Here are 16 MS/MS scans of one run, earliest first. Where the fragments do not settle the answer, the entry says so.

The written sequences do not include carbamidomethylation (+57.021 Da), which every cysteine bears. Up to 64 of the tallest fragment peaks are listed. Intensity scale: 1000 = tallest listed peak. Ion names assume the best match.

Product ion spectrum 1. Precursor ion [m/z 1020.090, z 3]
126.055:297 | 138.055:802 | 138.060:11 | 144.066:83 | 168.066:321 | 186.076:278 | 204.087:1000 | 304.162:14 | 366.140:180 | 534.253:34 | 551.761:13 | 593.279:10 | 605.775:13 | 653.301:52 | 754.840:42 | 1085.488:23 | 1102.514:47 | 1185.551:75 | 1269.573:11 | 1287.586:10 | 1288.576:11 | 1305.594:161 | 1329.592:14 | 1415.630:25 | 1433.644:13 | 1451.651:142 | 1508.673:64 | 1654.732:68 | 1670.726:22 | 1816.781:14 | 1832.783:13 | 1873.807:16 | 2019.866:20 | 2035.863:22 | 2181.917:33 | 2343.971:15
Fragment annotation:
304.162 → y2
534.253 → y4
653.301 → b7-NH3
138.055 → oxonium HexNAc fragment
144.066 → oxonium HexNAc fragment
168.066 → oxonium HexNAc-2H2O
186.076 → oxonium HexNAc-H2O
204.087 → oxonium HexNAc
366.140 → oxonium HexHexNAc
551.761 → Y0 2+
754.840 → Y2 2+
1102.514 → Y0
1305.594 → Y1
1451.651 → Y1+Fuc
1508.673 → Y2
1654.732 → Y2+Fuc
1670.726 → Y3
1832.783 → Y4
What it could be:
- GGPKNDTEER with an N-glycan of about 1956 Da, composition not settled (90%)

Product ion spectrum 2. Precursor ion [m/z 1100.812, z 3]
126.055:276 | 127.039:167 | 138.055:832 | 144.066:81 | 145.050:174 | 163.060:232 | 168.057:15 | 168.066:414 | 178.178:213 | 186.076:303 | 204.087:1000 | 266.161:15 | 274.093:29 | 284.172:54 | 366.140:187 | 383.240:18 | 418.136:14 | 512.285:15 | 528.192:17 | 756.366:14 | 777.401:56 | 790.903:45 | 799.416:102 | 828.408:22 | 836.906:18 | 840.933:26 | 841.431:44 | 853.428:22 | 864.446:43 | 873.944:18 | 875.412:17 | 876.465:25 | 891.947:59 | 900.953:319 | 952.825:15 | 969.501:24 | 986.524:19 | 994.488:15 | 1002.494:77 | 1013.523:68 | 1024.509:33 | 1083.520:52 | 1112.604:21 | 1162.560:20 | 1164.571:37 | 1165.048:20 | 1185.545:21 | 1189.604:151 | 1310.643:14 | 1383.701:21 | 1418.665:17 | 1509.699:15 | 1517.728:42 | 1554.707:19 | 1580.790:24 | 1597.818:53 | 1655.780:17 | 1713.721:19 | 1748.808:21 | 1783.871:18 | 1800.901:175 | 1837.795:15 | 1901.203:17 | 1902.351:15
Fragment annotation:
284.172 → y2
383.240 → y3
512.285 → y4
777.401 → y6
876.465 → y7
1013.523 → y8
1112.604 → y9
266.161 → y2-H2O
1310.643 → y11-NH3
138.055 → oxonium HexNAc fragment
144.066 → oxonium HexNAc fragment
168.066 → oxonium HexNAc-2H2O
186.076 → oxonium HexNAc-H2O
204.087 → oxonium HexNAc
366.140 → oxonium HexHexNAc
528.192 → oxonium Hex2HexNAc
799.416 → Y0 2+
900.953 → Y1 2+
1002.494 → Y2 2+
1083.520 → Y3 2+
1597.818 → Y0
1800.901 → Y1
What it could be:
- VGN[+1702.5813]NTVHVHQEVHK (90%)
Modified residues: an N-glycan of composition HexNAc2Hex8 on N3
Share of listed intensity explained: 65%
Protein: Dickkopf-related protein 3 (Dkk3, Q9QUN9)
Protein positions: 104-117

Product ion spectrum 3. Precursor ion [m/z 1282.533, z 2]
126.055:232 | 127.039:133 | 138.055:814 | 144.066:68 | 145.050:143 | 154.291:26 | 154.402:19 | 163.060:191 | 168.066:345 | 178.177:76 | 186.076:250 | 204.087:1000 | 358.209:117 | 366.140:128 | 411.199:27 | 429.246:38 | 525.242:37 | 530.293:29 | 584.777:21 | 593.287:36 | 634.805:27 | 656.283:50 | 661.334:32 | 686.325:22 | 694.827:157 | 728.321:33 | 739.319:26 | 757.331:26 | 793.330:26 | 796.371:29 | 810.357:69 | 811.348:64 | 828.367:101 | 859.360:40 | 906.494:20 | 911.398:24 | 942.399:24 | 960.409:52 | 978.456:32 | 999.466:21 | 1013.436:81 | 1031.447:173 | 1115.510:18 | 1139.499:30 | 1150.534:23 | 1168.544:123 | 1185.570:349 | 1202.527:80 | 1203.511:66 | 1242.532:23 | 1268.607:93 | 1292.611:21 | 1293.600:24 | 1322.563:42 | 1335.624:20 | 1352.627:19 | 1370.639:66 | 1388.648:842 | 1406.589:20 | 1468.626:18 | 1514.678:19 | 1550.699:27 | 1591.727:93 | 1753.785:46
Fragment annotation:
358.209 → y3
429.246 → y4
530.293 → y5
661.334 → y6
999.466 → y9
411.199 → b4
525.242 → b5
656.283 → b6
757.331 → b7
828.367 → b8
739.319 → b7-H2O
810.357 → b8-H2O
811.348 → b8-NH3
138.055 → oxonium HexNAc fragment
144.066 → oxonium HexNAc fragment
168.066 → oxonium HexNAc-2H2O
186.076 → oxonium HexNAc-H2O
204.087 → oxonium HexNAc
366.140 → oxonium HexHexNAc
593.287 → Y0 2+
694.827 → Y1 2+
796.371 → Y2 2+
1185.570 → Y0
1388.648 → Y1
1591.727 → Y2
1753.785 → Y3
What it could be:
- SVSHN[+1378.4757]MTAPNK (90%)
Modified residues: an N-glycan of composition HexNAc2Hex6 on N5
Share of listed intensity explained: 69%

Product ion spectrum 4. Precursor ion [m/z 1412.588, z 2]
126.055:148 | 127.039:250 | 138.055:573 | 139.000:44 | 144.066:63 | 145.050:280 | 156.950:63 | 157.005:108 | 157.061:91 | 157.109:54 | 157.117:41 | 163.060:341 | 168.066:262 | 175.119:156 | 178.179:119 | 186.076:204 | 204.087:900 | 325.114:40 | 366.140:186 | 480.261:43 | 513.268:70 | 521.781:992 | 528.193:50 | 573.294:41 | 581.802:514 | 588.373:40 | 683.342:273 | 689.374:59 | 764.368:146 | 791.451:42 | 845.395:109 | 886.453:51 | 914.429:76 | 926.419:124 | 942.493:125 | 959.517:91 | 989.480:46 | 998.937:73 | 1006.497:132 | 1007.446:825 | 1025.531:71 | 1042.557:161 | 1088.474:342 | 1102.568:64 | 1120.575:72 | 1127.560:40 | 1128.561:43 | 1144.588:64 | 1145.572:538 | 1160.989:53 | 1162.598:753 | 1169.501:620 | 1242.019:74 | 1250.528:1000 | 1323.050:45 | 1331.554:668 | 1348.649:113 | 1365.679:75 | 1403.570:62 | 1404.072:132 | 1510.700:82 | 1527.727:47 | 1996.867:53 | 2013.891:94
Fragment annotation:
175.119 → y1
689.374 → y5
157.109 → y1-H2O
138.055 → oxonium HexNAc fragment
144.066 → oxonium HexNAc fragment
168.066 → oxonium HexNAc-2H2O
186.076 → oxonium HexNAc-H2O
204.087 → oxonium HexNAc
366.140 → oxonium HexHexNAc
480.261 → Y0 2+
528.193 → oxonium Hex2HexNAc
581.802 → Y1 2+
683.342 → Y2 2+
764.368 → Y3 2+
845.395 → Y4 2+
926.419 → Y5 2+
959.517 → Y0
1162.598 → Y1
1365.679 → Y2
1527.727 → Y3
What it could be:
- RN[+1864.6342]WTINR (90%)
Modified residues: an N-glycan of composition HexNAc2Hex9 on N2
Share of listed intensity explained: 36%
Protein: Cadherin-2 (Cdh2, P15116)
Protein positions: 650-656

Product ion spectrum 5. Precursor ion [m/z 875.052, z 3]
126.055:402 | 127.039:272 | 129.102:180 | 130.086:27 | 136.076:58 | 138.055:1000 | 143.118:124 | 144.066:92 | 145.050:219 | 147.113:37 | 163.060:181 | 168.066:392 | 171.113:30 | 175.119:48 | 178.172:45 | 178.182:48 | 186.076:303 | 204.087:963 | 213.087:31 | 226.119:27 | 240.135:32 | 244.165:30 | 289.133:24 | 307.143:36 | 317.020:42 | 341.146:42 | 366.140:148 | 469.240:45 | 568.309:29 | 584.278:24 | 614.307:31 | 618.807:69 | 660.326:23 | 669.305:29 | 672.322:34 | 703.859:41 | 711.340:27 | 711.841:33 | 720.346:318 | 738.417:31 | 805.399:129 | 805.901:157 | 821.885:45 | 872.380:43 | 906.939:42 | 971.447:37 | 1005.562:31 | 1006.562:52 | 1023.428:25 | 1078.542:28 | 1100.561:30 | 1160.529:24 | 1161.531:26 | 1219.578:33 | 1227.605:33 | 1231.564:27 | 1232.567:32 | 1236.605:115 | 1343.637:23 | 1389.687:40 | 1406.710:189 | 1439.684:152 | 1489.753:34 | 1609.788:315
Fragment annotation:
147.113 → y1
307.143 → y2
669.305 → y5
1236.605 → y10
618.807 → y10 2+
171.113 → b2
738.417 → b7
129.102 → y1-H2O
130.086 → y1-NH3
289.133 → y2-H2O
1219.578 → y10-NH3
143.118 → a2
138.055 → oxonium HexNAc fragment
144.066 → oxonium HexNAc fragment
168.066 → oxonium HexNAc-2H2O
186.076 → oxonium HexNAc-H2O
204.087 → oxonium HexNAc
366.140 → oxonium HexHexNAc
703.859 → Y0 2+
805.399 → Y1 2+
906.939 → Y2 2+
1406.710 → Y0
1609.788 → Y1
213.087 → internal-PD
341.146 → internal-PDQ
469.240 → internal-PDQK
568.309 → internal-PDQKV
805.901 → Y1 2+ 13C
What it could be:
- GIPDQKVN[+1216.4229]FTCK (90%)
Modified residues: an N-glycan of composition HexNAc2Hex5 on N8
Share of listed intensity explained: 64%

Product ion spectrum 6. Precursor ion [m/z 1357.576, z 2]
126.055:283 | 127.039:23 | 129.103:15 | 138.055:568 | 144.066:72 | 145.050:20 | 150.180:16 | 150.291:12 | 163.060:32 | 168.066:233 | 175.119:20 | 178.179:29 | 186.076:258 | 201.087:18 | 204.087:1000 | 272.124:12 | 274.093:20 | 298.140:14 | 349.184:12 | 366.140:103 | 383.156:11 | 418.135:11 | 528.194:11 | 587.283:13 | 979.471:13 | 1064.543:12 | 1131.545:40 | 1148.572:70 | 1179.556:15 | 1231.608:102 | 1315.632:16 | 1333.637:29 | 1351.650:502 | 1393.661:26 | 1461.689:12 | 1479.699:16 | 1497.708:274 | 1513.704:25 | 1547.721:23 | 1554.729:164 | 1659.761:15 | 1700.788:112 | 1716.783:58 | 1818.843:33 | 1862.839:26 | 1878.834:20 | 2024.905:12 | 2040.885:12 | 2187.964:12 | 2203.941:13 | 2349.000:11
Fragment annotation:
175.119 → y1
349.184 → y3
587.283 → b5
138.055 → oxonium HexNAc fragment
144.066 → oxonium HexNAc fragment
168.066 → oxonium HexNAc-2H2O
186.076 → oxonium HexNAc-H2O
204.087 → oxonium HexNAc
366.140 → oxonium HexHexNAc
528.194 → oxonium Hex2HexNAc
1148.572 → Y0
1351.650 → Y1
1497.708 → Y1+Fuc
1554.729 → Y2
1700.788 → Y2+Fuc
1716.783 → Y3
1878.834 → Y4
2040.885 → Y5
What it could be:
- GTEWLVN[+1565.5601]SSR (90%)
Modified residues: an N-glycan of composition HexNAc3Hex5Fuc1 on N7
Share of listed intensity explained: 78%

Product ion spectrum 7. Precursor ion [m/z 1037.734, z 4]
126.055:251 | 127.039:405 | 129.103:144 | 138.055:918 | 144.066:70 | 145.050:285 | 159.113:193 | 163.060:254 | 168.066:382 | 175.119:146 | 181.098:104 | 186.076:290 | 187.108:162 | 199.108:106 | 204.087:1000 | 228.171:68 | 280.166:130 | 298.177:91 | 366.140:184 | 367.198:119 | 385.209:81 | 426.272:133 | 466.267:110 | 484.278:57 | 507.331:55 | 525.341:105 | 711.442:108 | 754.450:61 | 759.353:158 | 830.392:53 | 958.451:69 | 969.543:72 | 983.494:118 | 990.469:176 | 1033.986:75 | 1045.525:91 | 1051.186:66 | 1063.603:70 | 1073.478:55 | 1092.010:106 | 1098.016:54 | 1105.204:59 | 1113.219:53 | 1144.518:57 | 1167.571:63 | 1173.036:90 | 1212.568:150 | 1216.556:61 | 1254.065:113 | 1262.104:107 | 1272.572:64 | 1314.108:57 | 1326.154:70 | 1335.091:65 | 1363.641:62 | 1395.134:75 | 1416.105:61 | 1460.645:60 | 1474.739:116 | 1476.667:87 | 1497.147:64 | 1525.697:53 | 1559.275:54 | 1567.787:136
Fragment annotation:
175.119 → y1
187.108 → b2
385.209 → b4
484.278 → b5
711.442 → b7
367.198 → b4-H2O
466.267 → b5-H2O
298.177 → b6-NH3 2+
159.113 → a2
138.055 → oxonium HexNAc fragment
144.066 → oxonium HexNAc fragment
168.066 → oxonium HexNAc-2H2O
186.076 → oxonium HexNAc-H2O
204.087 → oxonium HexNAc
366.140 → oxonium HexHexNAc
1045.525 → Y1 3+
1113.219 → Y2 3+
1567.787 → Y1 2+
181.098 → internal-PT-H2O
199.108 → internal-PT
228.171 → internal-VK
426.272 → internal-PTVK
525.341 → internal-PTVKV
What it could be:
- VSPTVKVTQQSPTSMNQVN[+1216.4229]LTCRAER (90%)
Modified residues: an N-glycan of composition HexNAc2Hex5 on N19
Share of listed intensity explained: 53%

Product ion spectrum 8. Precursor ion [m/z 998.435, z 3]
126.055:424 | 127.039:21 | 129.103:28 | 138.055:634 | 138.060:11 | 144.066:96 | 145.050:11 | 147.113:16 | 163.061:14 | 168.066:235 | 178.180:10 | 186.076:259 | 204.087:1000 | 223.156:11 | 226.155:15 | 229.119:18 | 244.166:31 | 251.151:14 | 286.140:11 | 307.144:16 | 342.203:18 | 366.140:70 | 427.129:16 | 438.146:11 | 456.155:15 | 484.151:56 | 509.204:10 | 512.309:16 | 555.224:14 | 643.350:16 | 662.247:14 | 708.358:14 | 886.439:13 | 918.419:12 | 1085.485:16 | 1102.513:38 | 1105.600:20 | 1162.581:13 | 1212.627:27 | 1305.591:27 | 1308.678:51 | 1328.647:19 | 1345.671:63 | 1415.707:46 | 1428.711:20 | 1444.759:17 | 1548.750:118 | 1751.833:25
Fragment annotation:
147.113 → y1
244.166 → y2
229.119 → b2
342.203 → b3
512.309 → b5
643.350 → b6
886.439 → b8
1102.513 → b10
129.103 → y1-H2O
226.155 → y2-H2O
286.140 → y5-H2O 2+
1085.485 → b10-NH3
138.055 → oxonium HexNAc fragment
144.066 → oxonium HexNAc fragment
168.066 → oxonium HexNAc-2H2O
186.076 → oxonium HexNAc-H2O
204.087 → oxonium HexNAc
366.140 → oxonium HexHexNAc
1345.671 → Y0
1548.750 → Y1
1751.833 → Y2
What it could be:
- VELVAMNETDPK with an N-glycan of about 1648 Da, composition not settled (90%)

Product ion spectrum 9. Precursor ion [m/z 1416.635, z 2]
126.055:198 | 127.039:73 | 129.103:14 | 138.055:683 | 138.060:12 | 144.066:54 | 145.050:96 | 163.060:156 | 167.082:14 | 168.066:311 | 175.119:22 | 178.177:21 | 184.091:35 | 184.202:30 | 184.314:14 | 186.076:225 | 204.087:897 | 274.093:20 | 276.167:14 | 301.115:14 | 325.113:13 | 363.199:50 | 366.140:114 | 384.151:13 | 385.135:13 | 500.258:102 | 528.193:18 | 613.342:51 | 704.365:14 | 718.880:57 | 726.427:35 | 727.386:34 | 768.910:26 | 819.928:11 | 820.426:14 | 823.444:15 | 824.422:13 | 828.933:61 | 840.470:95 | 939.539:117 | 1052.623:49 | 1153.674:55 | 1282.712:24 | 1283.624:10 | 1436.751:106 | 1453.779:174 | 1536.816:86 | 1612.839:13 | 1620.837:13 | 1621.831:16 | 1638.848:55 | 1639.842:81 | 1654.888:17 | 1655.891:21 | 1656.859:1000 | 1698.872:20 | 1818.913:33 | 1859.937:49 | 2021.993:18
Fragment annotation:
175.119 → y1
276.167 → y2
363.199 → y3
500.258 → y4
613.342 → y5
726.427 → y6
840.470 → y7
939.539 → y8
1052.623 → y9
1153.674 → y10
1282.712 → y11
301.115 → b3
384.151 → b4-H2O
385.135 → b4-NH3
824.422 → b8-NH3
138.055 → oxonium HexNAc fragment
144.066 → oxonium HexNAc fragment
168.066 → oxonium HexNAc-2H2O
186.076 → oxonium HexNAc-H2O
204.087 → oxonium HexNAc
366.140 → oxonium HexHexNAc
528.193 → oxonium Hex2HexNAc
727.386 → Y0 2+
828.933 → Y1 2+
1453.779 → Y0
1656.859 → Y1
1859.937 → Y2
2021.993 → Y3
What it could be:
- GN[+1378.4757]ETIVNLIHSTR (90%)
Modified residues: an N-glycan of composition HexNAc2Hex6 on N2
Share of listed intensity explained: 77%

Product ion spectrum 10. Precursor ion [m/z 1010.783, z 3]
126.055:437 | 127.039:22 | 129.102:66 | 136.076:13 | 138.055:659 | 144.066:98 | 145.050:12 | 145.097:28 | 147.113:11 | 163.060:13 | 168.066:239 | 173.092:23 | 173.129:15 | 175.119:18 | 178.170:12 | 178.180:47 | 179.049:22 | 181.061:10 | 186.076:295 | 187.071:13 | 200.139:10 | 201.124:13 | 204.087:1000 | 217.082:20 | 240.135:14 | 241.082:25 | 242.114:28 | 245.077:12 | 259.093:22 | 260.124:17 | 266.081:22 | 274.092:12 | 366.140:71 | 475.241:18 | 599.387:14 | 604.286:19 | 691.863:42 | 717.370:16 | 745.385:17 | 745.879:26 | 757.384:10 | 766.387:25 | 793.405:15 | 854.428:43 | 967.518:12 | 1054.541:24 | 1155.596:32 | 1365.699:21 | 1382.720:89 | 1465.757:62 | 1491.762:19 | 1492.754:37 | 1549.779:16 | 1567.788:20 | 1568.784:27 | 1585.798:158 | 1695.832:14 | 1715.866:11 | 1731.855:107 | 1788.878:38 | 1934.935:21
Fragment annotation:
175.119 → y1
475.241 → y3
604.286 → y4
717.370 → y5
854.428 → y6
967.518 → y7
1054.541 → y8
1155.596 → y9
200.139 → a2
138.055 → oxonium HexNAc fragment
144.066 → oxonium HexNAc fragment
168.066 → oxonium HexNAc-2H2O
186.076 → oxonium HexNAc-H2O
204.087 → oxonium HexNAc
366.140 → oxonium HexHexNAc
691.863 → Y0 2+
793.405 → Y1 2+
1382.720 → Y0
1585.798 → Y1
1731.855 → Y1+Fuc
1788.878 → Y2
1934.935 → Y2+Fuc
173.129 → internal-SI-CO
201.124 → internal-SI
What it could be:
- N[+1647.6132]ITSIHIENWR (90%)
Modified residues: an N-glycan of composition HexNAc5Hex3Fuc1 on N1
Share of listed intensity explained: 71%

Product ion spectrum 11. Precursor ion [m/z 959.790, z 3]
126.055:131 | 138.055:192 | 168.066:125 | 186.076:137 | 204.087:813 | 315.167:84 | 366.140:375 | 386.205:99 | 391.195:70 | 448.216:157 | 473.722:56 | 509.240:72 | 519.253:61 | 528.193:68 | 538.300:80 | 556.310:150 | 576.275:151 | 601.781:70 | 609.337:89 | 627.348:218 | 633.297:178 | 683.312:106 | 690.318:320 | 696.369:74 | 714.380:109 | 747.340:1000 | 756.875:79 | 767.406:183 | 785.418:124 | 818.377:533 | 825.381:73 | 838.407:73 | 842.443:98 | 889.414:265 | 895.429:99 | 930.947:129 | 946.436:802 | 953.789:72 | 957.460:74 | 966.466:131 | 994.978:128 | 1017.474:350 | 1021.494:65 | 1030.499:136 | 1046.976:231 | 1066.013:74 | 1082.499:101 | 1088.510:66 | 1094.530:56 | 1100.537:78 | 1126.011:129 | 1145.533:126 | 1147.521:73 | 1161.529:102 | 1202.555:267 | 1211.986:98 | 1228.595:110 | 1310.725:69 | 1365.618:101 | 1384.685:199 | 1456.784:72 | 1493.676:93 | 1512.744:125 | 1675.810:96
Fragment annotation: no assignments
What it could be: unassigned

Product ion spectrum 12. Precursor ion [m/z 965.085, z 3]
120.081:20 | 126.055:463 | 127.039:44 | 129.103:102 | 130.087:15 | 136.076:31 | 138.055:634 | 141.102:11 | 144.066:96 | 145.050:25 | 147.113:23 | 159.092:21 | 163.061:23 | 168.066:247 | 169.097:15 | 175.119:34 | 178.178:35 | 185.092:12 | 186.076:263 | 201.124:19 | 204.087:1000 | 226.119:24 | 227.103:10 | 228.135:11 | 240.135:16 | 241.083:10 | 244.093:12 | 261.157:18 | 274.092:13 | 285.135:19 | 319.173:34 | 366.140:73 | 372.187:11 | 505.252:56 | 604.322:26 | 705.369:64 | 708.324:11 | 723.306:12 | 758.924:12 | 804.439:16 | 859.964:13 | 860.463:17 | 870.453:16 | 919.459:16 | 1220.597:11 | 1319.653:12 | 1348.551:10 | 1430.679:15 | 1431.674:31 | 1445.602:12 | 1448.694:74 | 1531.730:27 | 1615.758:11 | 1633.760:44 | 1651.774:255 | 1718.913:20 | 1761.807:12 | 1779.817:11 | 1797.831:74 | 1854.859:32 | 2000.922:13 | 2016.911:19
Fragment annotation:
175.119 → y1
319.173 → y3
505.252 → y4
604.322 → y5
705.369 → y6
804.439 → y7
1319.653 → y11
138.055 → oxonium HexNAc fragment
144.066 → oxonium HexNAc fragment
168.066 → oxonium HexNAc-2H2O
186.076 → oxonium HexNAc-H2O
204.087 → oxonium HexNAc
366.140 → oxonium HexHexNAc
1448.694 → Y0
1651.774 → Y1
1797.831 → Y1+Fuc
1854.859 → Y2
2000.922 → Y2+Fuc
2016.911 → Y3
201.124 → internal-VT
159.092 → imm(W)
What it could be:
- ETWNN[+1444.5339]VTVWGSR (90%)
Modified residues: an N-glycan of composition HexNAc4Hex3Fuc1 on N5
Share of listed intensity explained: 71%

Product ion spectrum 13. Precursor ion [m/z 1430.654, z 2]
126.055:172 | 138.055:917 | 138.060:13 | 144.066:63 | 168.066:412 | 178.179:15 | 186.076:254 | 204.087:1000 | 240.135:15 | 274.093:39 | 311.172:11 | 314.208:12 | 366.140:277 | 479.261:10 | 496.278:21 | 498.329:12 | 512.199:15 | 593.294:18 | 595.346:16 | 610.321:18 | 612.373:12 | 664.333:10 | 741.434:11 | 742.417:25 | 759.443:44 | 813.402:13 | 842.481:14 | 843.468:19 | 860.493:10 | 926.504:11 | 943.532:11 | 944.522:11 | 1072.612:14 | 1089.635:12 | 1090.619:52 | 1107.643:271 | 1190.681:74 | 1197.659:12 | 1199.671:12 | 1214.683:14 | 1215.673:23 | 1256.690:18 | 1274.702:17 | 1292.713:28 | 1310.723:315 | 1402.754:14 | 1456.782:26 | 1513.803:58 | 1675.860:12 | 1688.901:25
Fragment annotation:
496.278 → y4
610.321 → y5
314.208 → b3
498.329 → b5
612.373 → b6
759.443 → b7
860.493 → b8
593.294 → y5-NH3
664.333 → y6-NH3
595.346 → b6-NH3
741.434 → b7-H2O
742.417 → b7-NH3
842.481 → b8-H2O
843.468 → b8-NH3
943.532 → b9-H2O
138.055 → oxonium HexNAc fragment
144.066 → oxonium HexNAc fragment
168.066 → oxonium HexNAc-2H2O
186.076 → oxonium HexNAc-H2O
204.087 → oxonium HexNAc
366.140 → oxonium HexHexNAc
512.199 → oxonium HexHexNAcFuc
1107.643 → Y0
1310.723 → Y1
1456.782 → Y1+Fuc
1513.803 → Y2
1675.860 → Y3
What it could be:
- VLTLANFTTK, glycosylated (about 1753 Da of glycan, composition uncertain) (90%)

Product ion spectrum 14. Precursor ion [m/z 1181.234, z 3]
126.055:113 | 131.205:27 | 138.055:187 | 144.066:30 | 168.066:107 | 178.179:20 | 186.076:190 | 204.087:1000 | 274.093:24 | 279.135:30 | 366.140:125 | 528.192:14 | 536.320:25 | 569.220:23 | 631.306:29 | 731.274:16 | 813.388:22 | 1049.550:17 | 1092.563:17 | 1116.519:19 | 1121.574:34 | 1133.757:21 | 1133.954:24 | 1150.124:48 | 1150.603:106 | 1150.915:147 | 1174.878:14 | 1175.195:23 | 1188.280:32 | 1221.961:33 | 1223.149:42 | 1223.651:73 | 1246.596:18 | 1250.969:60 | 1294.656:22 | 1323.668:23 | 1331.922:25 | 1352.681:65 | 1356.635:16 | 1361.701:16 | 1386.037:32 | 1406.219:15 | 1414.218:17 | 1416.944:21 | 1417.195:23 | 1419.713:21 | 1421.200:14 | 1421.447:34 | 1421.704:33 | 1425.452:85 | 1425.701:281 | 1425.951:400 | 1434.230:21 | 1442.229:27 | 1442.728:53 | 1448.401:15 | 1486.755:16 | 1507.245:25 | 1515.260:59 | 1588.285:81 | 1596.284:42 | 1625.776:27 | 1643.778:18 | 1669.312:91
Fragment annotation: no assignments
What it could be: not identified

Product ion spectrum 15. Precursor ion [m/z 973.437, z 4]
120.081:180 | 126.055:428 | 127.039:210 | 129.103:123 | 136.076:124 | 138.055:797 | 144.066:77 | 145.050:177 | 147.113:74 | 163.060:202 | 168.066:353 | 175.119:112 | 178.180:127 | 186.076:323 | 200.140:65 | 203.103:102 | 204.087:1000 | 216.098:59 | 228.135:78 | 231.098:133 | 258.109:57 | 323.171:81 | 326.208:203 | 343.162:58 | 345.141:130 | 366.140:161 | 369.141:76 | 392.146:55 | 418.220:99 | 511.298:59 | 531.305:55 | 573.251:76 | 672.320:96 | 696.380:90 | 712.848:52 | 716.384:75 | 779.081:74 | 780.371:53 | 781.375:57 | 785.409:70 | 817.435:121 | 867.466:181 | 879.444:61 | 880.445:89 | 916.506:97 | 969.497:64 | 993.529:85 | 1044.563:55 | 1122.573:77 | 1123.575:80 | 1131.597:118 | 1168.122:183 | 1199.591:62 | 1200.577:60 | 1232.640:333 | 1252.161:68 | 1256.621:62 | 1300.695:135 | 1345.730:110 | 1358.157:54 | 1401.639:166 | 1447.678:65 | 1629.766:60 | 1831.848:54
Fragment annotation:
147.113 → y1
511.298 → y4
696.380 → y6
969.497 → y8
1199.591 → y10
1401.639 → y12
231.098 → b2
345.141 → b3
573.251 → b5
672.320 → b6
785.409 → b7
129.103 → y1-H2O
203.103 → a2
138.055 → oxonium HexNAc fragment
144.066 → oxonium HexNAc fragment
168.066 → oxonium HexNAc-2H2O
186.076 → oxonium HexNAc-H2O
204.087 → oxonium HexNAc
366.140 → oxonium HexHexNAc
1256.621 → Y0 2+
1358.157 → Y1 2+
200.140 → internal-NL-CO
228.135 → internal-NL
343.162 → internal-NLD
What it could be:
- TENLDVIVN[+1378.4757]ISDTESWGQHVQK (90%)
Modified residues: an N-glycan of composition HexNAc2Hex6 on N9
Share of listed intensity explained: 48%
Protein: Sodium/potassium-transporting ATPase subunit beta-2 (Atp1b2, P14231)
Protein positions: 88-109

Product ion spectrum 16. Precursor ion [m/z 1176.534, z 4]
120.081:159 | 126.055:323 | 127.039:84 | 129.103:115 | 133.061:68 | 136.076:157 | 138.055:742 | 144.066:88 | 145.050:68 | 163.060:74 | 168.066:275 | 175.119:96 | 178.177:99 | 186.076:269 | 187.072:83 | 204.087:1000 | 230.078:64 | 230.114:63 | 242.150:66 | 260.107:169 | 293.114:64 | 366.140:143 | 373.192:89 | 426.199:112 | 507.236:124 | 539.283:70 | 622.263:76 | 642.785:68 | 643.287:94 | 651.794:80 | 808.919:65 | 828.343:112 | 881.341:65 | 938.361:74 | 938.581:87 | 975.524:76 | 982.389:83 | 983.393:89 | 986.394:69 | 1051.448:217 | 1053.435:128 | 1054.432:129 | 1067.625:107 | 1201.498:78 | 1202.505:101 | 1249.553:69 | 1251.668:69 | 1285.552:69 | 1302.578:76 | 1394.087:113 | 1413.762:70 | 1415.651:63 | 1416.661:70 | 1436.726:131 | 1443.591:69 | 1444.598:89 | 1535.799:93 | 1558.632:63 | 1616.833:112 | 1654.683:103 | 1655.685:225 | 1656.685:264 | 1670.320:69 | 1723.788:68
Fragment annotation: no assignments
What it could be: unidentified

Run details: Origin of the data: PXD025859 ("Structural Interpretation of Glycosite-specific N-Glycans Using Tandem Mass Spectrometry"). Enzymatic digestion was performed using trypsin. Fragmentation was carried out by HCD, with Orbitrap Fusion Lumos as the instrument.